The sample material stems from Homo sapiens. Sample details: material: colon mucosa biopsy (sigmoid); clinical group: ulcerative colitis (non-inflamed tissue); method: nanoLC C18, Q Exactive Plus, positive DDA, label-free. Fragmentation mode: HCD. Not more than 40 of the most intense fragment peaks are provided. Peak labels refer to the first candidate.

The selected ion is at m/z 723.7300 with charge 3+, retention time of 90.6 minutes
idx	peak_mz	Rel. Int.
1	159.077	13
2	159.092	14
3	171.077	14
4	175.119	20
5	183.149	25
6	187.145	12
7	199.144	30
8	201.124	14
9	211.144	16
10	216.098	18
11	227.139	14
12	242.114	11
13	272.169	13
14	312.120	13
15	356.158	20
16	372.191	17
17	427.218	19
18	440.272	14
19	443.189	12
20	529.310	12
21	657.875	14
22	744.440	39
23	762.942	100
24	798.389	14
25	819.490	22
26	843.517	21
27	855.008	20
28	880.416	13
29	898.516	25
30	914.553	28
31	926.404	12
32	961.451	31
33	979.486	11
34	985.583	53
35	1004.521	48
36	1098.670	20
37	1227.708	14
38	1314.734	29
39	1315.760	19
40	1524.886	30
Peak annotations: 529.310 -> y4; 744.440 -> y6; 843.517 -> y7; 914.553 -> y8; 985.583 -> y9; 1098.670 -> y10; 1227.708 -> y11; 1314.734 -> y12; 657.875 -> y12^2; 1524.886 -> y14; 762.942 -> y14^2; 819.490 -> y15^2; 855.008 -> y16^2; 898.516 -> y17^2; 159.077 -> b2; 356.158 -> b4-H2O; 443.189 -> b5-H2O; 183.149 -> internal LP-CO; 201.124 -> internal IS; 211.144 -> internal LP; 216.098 -> internal NT; 427.218 -> internal PISE
Peptide: ASNTSALPISEIAAVSKRPEK
Probability: 90%
Modifications: none
Precursor neutral mass: 2168.168 Da
Order not shown by the fragments: A1-S2, N3-T4, P8-I9, S16-K17, R18-K21